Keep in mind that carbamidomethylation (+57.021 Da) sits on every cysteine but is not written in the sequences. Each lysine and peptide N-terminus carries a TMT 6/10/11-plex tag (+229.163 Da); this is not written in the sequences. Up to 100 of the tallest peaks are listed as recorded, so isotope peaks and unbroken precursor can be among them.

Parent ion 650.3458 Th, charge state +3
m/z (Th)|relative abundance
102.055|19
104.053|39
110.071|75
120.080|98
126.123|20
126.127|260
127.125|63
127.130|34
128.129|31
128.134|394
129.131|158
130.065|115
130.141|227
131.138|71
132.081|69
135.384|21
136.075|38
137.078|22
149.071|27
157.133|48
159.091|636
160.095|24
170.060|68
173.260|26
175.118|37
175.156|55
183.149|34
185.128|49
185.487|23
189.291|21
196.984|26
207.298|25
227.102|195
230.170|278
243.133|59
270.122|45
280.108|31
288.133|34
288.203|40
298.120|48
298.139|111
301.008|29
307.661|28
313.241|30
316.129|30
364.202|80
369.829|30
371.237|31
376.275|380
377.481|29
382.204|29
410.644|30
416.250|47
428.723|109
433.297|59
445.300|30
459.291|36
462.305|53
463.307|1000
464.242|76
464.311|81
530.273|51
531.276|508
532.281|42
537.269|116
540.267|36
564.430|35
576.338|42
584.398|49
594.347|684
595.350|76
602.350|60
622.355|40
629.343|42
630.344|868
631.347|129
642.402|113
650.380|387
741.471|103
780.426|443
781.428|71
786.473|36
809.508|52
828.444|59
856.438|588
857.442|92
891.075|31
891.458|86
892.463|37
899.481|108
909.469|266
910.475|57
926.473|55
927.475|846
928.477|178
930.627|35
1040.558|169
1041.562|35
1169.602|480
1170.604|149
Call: WDVPEAIEWMSK (99%)
Formula: C85[13C]8H139N17[15N]2O24S; Monoisotopic mass: 1948.0170 Da; Error: -0.7 ppm; Intensity explained: 80%; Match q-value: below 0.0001; From protein: L-fuconate dehydratase (ENOSF1, A0ABI7WES6); Location: 255-266; Organism: Felis catus
Ions assigned: E immonium at 102.055, M immonium at 104.053, reporter ion at 126.123, reporter ion at 126.127, reporter ion at 127.125, reporter ion at 127.130, reporter ion at 128.129, reporter ion at 128.134, reporter ion at 129.131, reporter ion at 130.141, reporter ion at 131.138, internal AI-CO at 157.133, W immonium at 159.091, W immonium M+1 at 160.095, internal AI at 185.128, internal PE at 227.102, tag ion at 230.170, internal IE at 243.133, internal EW-CO at 288.133, internal EW-H2O at 298.120, internal PEA at 298.139, internal EW at 316.129, y1+ at 376.275, y4-NH3++ at 382.204, b1+ at 416.250, y2-H2O+ at 445.300, y2+ at 463.307, y2+ M+1 at 464.311, b2+ at 531.276, b2+ M+1 at 532.281, internal PEAIE at 540.267, y3-H2O+ at 576.338, y3+ at 594.347, y3+ M+1 at 595.350, a3+ at 602.350, b3+ at 630.344, b3+ M+1 at 631.347, y4+ at 780.426, y4+ M+1 at 781.428, a5+ at 828.444, b5+ at 856.438, b5+ M+1 at 857.442, y5-H2O+ at 891.458, y5-H2O+ M+1 at 892.463, a6+ at 899.481, y5+ at 909.469, y5+ M+1 at 910.475, b6+ at 927.475, b6+ M+1 at 928.477, b7+ at 1040.558, b7+ M+1 at 1041.562, b8+ at 1169.602, b8+ M+1 at 1170.604

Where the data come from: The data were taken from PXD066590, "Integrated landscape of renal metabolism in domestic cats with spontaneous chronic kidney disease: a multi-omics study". The sample material stems from Felis catus. The sample: material: kidney medulla. The sample was digested using trypsin. Note that the instrument was Orbitrap Fusion Lumos.